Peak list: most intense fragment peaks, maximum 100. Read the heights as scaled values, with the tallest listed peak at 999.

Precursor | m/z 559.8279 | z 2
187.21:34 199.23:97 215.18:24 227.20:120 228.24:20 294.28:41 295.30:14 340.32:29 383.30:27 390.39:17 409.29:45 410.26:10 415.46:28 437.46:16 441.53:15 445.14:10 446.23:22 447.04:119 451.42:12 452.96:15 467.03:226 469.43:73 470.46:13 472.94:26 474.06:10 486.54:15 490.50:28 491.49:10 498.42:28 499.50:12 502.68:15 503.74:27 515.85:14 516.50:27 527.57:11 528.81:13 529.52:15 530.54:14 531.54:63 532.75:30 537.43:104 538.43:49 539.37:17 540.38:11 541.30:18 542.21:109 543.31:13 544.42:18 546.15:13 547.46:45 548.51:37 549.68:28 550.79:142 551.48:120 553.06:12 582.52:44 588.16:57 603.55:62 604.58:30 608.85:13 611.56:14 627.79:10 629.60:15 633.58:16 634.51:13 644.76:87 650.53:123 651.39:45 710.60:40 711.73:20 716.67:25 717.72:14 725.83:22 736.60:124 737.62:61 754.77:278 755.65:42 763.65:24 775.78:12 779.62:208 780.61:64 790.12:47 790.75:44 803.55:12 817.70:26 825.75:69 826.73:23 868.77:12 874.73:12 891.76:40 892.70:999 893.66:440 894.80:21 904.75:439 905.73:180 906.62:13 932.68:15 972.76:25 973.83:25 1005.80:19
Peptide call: LILEIQDFK, 0.99
Modified residues: none; Formula: C53H87N11O15; Monoisotopic mass: 1117.6383 Da; Precursor error: +2.6 ppm; Intensity explained: 49%; Cleavages seen: 7 of 8; Neutral mass: 1117.641 Da; Stretches of unproven order: none
Fragment annotation: y2+ (294.28), y3+ (409.29), y4+ (537.43), y5+ (650.53), y6+ (779.62), y7+ (892.70), y7++ (447.04), b2+ (227.20), b3+ (340.32), b4+ (469.43), b5+ (582.52), b6+ (710.60), b7+ (825.75), b8+ (972.76), a2+ (199.23), precursor-H2O++ (550.79), y3+ iso1 (410.26), b4+ iso1 (470.46), y4+ iso1 (538.43), y5+ iso1 (651.39), b6+ iso1 (711.73), y6+ iso1 (780.61), b7+ iso1 (826.73), y7+ iso1 (893.66)

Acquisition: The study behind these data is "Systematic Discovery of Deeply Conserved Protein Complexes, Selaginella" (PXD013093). This sample is of Selaginella moellendorffii origin. Sample conditions: run type: fraction series; material: green tissue; extract: native protein extract, size exclusion chromatography; fraction: SEC fraction 20. Proteolysis: trypsin. The instrument in this experiment was Orbitrap Fusion Lumos. MS2 resolution: low (0.5 m/z tolerance).